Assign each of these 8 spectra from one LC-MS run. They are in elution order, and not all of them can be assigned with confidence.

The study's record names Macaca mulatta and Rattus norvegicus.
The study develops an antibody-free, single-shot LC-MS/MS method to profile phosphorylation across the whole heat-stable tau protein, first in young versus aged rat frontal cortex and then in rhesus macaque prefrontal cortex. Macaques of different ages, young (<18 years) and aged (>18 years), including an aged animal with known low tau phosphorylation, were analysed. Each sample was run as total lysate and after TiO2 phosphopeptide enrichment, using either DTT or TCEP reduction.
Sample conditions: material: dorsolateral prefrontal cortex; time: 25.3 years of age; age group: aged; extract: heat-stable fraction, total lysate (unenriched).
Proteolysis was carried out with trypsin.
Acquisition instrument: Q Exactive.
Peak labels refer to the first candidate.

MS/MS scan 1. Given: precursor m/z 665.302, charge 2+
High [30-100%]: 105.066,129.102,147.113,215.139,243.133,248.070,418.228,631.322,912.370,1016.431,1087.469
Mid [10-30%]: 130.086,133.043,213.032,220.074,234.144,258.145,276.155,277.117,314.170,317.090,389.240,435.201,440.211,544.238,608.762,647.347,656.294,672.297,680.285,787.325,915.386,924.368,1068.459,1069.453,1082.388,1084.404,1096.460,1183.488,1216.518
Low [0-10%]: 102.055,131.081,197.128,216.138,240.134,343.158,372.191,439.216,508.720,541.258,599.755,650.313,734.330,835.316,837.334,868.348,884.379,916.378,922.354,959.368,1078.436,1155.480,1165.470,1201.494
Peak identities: 147.113 y1, 234.144 y2, 418.228 y4, 650.313 y6, 787.325 y7, 915.386 y8, 1016.431 y9, 508.720 y9^2, 1087.469 y10, 544.238 y10^2, 1216.518 y11, 608.762 y11^2, 243.133 b2, 314.170 b3, 680.285 b6, 912.370 b8, 1096.460 b10, 1183.488 b11, 129.102 y1-H2O, 130.086 y1-NH3, 1069.453 y10-H2O, 599.755 y11-H2O^2, 1165.470 b11-H2O, 215.139 a2, 884.379 a8, 1068.459 a10, 656.294 parent-H2O^2, 102.055 imm E
Proposed peptides: {"LEATQDMTPSSK and a sodium ion in place of a proton (+21.982 Da), position not fixed by the fragments": "90%"}
Precursor neutral mass: 1328.589 Da

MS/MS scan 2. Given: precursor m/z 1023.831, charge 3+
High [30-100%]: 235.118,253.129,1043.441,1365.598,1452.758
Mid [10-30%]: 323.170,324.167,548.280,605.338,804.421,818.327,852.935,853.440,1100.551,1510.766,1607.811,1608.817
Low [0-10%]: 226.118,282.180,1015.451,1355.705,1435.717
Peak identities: 253.129 y2, 324.167 y3, 605.338 y6, 804.421 y8, 1510.766 y14, 1607.811 y15, 852.935 y16^2, 818.327 b7, 1043.441 b10, 1365.598 b13, 235.118 y2-H2O, 226.118 int(PQ), 282.180 int(PAL), 323.170 int(PPQ), 548.280 int(PPPQQ), 853.440 y16^2 iso1, 1608.817 y15 iso1
Proposed peptides: {"YSEATEHPGAPPQPPPPQQQQAQPALAPH": "90%"}
Calculated monoisotopic mass: 3068.4740 Da; Species: Macaca mulatta; Precursor neutral mass: 3068.471 Da; Cleavage: one end was not made by the enzyme; Residues the ladder does not order: Y1-H7, P8-A10, P11-Q13, P16-Q21, A22-Q23, P24-L26, P28-H29

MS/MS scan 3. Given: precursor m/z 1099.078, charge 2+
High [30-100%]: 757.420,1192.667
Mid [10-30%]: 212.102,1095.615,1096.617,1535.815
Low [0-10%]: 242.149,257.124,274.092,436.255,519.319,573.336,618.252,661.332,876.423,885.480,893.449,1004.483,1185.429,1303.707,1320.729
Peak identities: 573.336 y5, 757.420 y7, 885.480 y8, 1095.615 y10, 1192.667 y11, 1320.729 y12, 1535.815 y14, 242.149 b2, 661.332 b5, 876.423 b7, 1004.483 b8, 1303.707 y12-NH3, 257.124 int(QQ), 436.255 int(QPPL), 1096.617 y10 iso1
Proposed peptides: {"LQQQYSQQPPLQPSPVTTR with an M+1 precursor": "90%"}
Calculated monoisotopic mass: 2195.1335 Da; Precursor neutral mass: 2196.141 Da (M+1 peak); Residues the ladder does not order: L1-Q2, Q3-Y5, S6-Q7, P10-L11, P13-S14, P15-R19

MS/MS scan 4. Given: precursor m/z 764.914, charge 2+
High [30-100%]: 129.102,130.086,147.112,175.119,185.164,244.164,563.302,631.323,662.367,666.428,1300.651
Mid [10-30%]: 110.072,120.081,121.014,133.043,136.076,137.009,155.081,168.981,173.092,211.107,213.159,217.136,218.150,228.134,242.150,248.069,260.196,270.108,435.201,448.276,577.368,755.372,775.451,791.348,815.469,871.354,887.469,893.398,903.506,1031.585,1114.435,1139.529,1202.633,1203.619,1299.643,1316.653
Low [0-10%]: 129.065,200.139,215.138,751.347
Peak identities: 147.112 y1, 260.196 y2, 448.276 y4, 563.302 y5, 662.367 y6, 775.451 y7, 903.506 y8, 1202.633 y11, 213.159 b2, 129.102 y1-H2O, 130.086 y1-NH3, 1299.643 y12-NH3, 185.164 a2
Proposed peptides: {"VLNGNQQIVDTSLK": "90%"}
Calculated monoisotopic mass: 1527.8257 Da; Precursor neutral mass: 1527.813 Da; Residues the ladder does not order: V1-L2, G4-Q6, T11-S12

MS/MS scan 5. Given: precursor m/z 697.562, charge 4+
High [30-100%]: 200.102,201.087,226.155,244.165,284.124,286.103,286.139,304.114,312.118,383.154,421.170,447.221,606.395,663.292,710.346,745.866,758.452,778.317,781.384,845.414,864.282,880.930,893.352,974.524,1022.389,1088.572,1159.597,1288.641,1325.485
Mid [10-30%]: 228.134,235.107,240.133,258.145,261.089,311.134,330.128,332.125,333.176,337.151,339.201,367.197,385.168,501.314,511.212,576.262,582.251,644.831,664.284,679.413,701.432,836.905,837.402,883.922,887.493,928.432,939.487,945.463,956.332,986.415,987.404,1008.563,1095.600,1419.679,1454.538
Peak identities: 333.176 y3, 447.221 y4, 576.262 y5, 663.292 y6, 778.317 y7, 893.352 y8, 1022.389 y9, 1325.485 y12, 1454.538 y13, 986.415 y18^2, 304.114 b3, 258.145 y2-H2O, 286.103 b3-H2O, 385.168 b4-H2O, 286.139 int(STP), 312.118 int(AEE-H2O), 330.128 int(AEE), 606.395 int(PKPAVI)
Proposed peptides: {"TSDVSTPKPAVIHECAEEDDSENGEK": "90%"}
Calculated monoisotopic mass: 2786.2189 Da; Precursor neutral mass: 2786.219 Da; Residues the ladder does not order: T1-D3, V4-K8, P9-H13, C15-E17, G24-K26

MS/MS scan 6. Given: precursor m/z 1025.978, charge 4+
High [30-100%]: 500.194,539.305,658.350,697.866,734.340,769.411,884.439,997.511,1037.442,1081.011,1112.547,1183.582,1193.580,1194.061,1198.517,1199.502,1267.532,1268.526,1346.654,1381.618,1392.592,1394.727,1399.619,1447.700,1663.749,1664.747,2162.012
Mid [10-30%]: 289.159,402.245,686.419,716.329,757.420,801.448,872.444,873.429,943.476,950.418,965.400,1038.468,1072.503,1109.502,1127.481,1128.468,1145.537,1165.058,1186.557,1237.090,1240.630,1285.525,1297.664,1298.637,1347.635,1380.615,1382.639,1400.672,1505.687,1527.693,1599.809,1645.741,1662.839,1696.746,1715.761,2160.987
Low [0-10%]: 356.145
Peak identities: 289.159 y2, 402.245 y3, 539.305 y4, 769.411 y6, 884.439 y7, 997.511 y8, 1112.547 y9, 1183.582 y10, 1346.654 y11, 1447.700 y12, 2160.987 y19, 1081.011 y19^2, 1193.580 y21^2, 1237.090 y22^2, 965.400 b9, 1128.468 b10, 1199.502 b11, 1399.619 b13, 1527.693 b14, 1715.761 b16, 1072.503 y19-NH3^2, 1268.526 b12-H2O, 1381.618 b13-H2O
Proposed peptides: {"AAEPNN[+0.9840]HTEYASIQTSPQPASEDTLTYADLDMVHLNR": "35%", "AAEPN[+0.9840]NHTEYASIQTSPQPASEDTLTYADLDMVHLNR": "30%", "AAEPNNHTEYASIQTSPQPASEDTLTYADLDMVHLNR with an M+1 precursor": "20%"}
Precursor neutral mass: 4099.883 Da

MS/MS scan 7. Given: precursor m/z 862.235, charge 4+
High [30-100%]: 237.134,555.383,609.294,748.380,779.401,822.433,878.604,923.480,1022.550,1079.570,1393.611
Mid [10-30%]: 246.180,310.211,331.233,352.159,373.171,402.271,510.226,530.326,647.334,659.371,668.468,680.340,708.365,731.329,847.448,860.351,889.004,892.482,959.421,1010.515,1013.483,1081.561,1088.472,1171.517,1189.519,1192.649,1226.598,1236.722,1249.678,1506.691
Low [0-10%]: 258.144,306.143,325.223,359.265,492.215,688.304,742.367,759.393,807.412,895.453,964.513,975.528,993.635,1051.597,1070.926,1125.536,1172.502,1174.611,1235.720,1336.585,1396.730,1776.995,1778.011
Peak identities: 246.180 y2, 359.265 y3, 555.383 y5, 668.468 y6, 878.604 y8, 993.635 y9, 1236.722 y11, 1776.995 y16, 889.004 y16^2, 237.134 b2, 352.159 b3, 510.226 b5, 609.294 b6, 708.365 b7, 779.401 b8, 975.528 b10, 964.513 b28^3, 492.215 b5-H2O, 258.144 int(SAV), 310.211 int(LPV), 325.223 int(PVK), 373.171 int(DSAV), 1778.011 y16 iso1
Proposed peptides: {"VHDSAVVAPVKNQGPVAPESVKN[+0.9840]QDPILPVLVK": "55%", "VHDSAVVAPVKNQGPVAPESVKNQ[+0.9840]DPILPVLVK": "25%"}
Precursor neutral mass: 3444.911 Da

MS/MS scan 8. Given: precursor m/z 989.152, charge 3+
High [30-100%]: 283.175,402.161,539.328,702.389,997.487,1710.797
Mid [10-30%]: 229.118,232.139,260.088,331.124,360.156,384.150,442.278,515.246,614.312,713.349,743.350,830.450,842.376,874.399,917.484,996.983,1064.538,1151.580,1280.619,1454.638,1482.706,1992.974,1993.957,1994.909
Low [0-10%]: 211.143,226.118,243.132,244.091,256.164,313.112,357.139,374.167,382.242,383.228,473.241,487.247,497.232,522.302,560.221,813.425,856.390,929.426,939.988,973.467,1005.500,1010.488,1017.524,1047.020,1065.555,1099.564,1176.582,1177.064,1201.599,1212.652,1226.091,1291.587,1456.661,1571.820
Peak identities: 232.139 y2, 442.278 y4, 539.328 y5, 702.389 y6, 830.450 y7, 917.484 y8, 1064.538 y9, 1151.580 y10, 1280.619 y11, 1482.706 y13, 1710.797 y15, 1992.974 y18, 996.983 y18^2, 1226.091 y22^2, 260.088 b3, 331.124 b4, 402.161 b5, 515.246 b6, 614.312 b7, 743.350 b8, 874.399 b9, 973.467 b10, 522.302 y5-NH3, 813.425 y7-NH3, 313.112 b4-H2O, 384.150 b5-H2O, 497.232 b6-H2O, 856.390 b9-H2O, 374.167 a5, 487.247 a6, 211.143 int(PL), 229.118 int(VE), 244.091 int(GDA), 256.164 int(AAI), 283.175 int(PGK), 360.156 int(VEM), 382.242 int(VPGK), 473.241 int(IVEM), 560.221 int(PMCVE), 997.487 y18^2 iso1
Proposed peptides: {"SGDAAIVEMVPGKPMCVESFSQYPPLGR": "99%"}
Calculated monoisotopic mass: 2964.4184 Da; Precursor neutral mass: 2964.434 Da; Residues the ladder does not order: S1-D3, P11-K13, P14-M15, C16-V17, P25-L26, G27-R28